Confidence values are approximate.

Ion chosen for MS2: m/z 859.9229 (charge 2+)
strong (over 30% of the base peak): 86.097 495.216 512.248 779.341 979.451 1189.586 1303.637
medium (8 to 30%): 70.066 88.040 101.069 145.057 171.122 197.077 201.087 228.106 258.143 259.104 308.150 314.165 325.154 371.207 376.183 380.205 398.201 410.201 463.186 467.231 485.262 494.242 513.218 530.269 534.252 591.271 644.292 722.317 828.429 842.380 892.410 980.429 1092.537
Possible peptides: {"SGLGTNPLSLGMGASGGDK": "99%"}
Modifications: none; Formula: C70H119N21O27S; Intensity explained: 64%; Bond coverage: 12 of 18; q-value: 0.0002; Organism: Apis mellifera; Specificity: one end was not made by the enzyme
Fragment assignments:
m/z 1189.586: y13
m/z 779.341: y9
m/z 86.097: L/I immonium
m/z 979.451: y11
m/z 512.248: b6-18
m/z 1303.637: y14
m/z 530.269: b6
m/z 591.271: y7
m/z 534.252: y6
m/z 398.201: b5-18
m/z 70.066: P immonium
m/z 1092.537: y12
m/z 892.410: y10
m/z 145.057: b2
m/z 722.317: y8
m/z 88.040: D immonium
m/z 513.218: b6-17
m/z 376.183: y4
m/z 258.143: b3

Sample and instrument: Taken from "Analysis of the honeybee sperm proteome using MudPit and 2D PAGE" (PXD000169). Biological source: Apis mellifera. Recorded for this sample: material: sperm; time: adult male, 2-3 weeks after emergence; method: MudPIT, strong cation exchange then C18, Agilent QTOF. The digestion used trypsin.